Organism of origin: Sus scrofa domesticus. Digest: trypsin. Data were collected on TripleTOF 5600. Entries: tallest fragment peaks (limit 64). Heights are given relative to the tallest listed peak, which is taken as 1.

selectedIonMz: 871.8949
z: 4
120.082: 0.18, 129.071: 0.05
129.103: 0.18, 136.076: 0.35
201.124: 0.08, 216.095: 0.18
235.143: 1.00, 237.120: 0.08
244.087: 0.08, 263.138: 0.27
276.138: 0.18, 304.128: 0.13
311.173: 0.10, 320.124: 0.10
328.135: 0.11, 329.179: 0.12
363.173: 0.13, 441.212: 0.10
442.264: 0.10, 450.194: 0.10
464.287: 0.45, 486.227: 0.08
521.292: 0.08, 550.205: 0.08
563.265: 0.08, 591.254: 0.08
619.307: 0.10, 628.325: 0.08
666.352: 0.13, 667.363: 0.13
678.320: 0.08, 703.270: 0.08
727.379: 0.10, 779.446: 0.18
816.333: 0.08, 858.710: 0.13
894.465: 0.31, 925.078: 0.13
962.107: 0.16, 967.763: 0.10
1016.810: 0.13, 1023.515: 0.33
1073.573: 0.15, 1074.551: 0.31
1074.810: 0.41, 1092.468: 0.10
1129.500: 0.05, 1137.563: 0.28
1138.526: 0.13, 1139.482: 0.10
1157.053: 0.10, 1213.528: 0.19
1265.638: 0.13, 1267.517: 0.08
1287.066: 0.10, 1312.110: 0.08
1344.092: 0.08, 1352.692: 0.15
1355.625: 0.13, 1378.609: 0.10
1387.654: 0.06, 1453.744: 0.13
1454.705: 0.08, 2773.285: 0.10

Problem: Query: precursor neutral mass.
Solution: 3483.550 Da, where the mass equals 4 times (m/z − 1.00728).

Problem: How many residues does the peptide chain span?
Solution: A total of 29 residues.

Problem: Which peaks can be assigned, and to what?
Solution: 464.287 = y4; 666.352 = y6 +SD; 779.446 = y7 +L; 894.465 = y8 +D; 1023.515 = y9 +E; 1137.563 = y10 +N; 1265.638 = y11 +K; 1352.692 = y12 +S; 1453.744 = y13 +T; 727.379 = y13++; 1213.528 = y20++; 1287.066 = y21++ +M[Oxidation]; 2773.285 = y23 +SL; 925.078 = y23+++; 967.763 = y24+++ +Q; 1016.810 = y25+++ +F; 1074.810 = y27+++ +SS; 263.138 = b2 +VY; 129.103 = y1-H2O; 1378.609 = y23-NH3++; 235.143 = a2; 201.124 = internal-SL; 276.138 = internal-FQ; 320.124 = internal-DFG; 120.082 = F immonium; 136.076 = Y immonium

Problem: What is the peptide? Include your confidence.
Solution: VYSSFQSLM[Oxidation]NEC[Carbamidomethyl]YDKYTSKNEDLSDFGLK (confidence 0.99)

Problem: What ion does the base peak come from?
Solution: The peak at m/z 235.143 is assigned to a2, which represents the first 2 residues (VY), charge 1+, minus CO.